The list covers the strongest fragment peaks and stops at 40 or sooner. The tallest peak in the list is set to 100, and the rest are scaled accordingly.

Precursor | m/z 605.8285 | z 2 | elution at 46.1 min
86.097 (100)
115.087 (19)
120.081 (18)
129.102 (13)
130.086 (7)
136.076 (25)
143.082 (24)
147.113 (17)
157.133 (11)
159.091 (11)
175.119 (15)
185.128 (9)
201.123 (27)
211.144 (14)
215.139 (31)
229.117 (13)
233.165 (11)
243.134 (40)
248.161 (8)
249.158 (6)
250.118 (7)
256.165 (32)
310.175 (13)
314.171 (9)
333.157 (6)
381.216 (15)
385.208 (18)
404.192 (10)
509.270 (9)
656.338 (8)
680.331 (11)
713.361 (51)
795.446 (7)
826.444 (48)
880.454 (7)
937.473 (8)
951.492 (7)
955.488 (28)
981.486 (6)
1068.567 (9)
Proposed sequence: AALELGFQAYK
Confidence: firm
Lower-ranked matches: none
Mass error: +2.5 ppm; Bonds covered: 9 of 10; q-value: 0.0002; Protein: 28S ribosomal protein S22, mitochondrial (PSYICH_LOCUS5914, A0A9P0CQP9); Residues: 317-327; Precursor neutral mass: 1209.642 Da; Residues the ladder does not order: none
Peak labels: immonium L/I (86.10); a2 (115.09); immonium F (120.08); y1-18 (129.10); y1-17 (130.09); immonium Y (136.08); b2 (143.08); y1 (147.11); AL-28 internal (157.13); AL internal (185.13); LE-28 internal (215.14); LE internal (243.13); b3 (256.17); y2 (310.18); ALE internal (314.17); GFQ internal (333.16); y3 (381.22); b4 (385.21); GFQA internal (404.19); y4 (509.27); y5 (656.34); y6 (713.36); y7 (826.44); y8-18 (937.47); y8 (955.49); y9 (1068.57)

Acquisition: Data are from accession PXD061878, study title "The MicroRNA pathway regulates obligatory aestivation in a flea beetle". The biological source of the sample is Psylliodes chrysocephalus. Sample conditions: material: whole body, adult females (pool of 4). Digestion: trypsin. Precursors were fragmented using HCD; instrument: Q Exactive.